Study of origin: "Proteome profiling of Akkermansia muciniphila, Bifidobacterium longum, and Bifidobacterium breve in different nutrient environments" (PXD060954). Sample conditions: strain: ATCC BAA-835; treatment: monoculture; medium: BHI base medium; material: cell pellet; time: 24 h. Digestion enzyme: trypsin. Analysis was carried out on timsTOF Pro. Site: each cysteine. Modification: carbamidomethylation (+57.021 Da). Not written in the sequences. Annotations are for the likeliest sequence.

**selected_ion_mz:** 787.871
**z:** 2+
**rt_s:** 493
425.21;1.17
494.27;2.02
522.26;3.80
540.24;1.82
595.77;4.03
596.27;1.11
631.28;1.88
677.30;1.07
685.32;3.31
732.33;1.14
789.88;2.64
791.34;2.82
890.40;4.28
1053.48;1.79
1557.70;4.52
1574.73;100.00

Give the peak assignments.
1574.73: prec+
890.40: y7+
595.77: y9++
522.26: b5+
685.32: b6+
791.34: y6+
494.27: a5+
631.28: y10++
540.24: y4+
1053.48: y8+
425.21: y3+
677.30: y5+

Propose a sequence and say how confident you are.
LAEAHYVNHDYSR
ID confidence: 99%

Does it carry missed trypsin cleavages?
It has none.

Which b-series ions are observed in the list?
b5 and b6.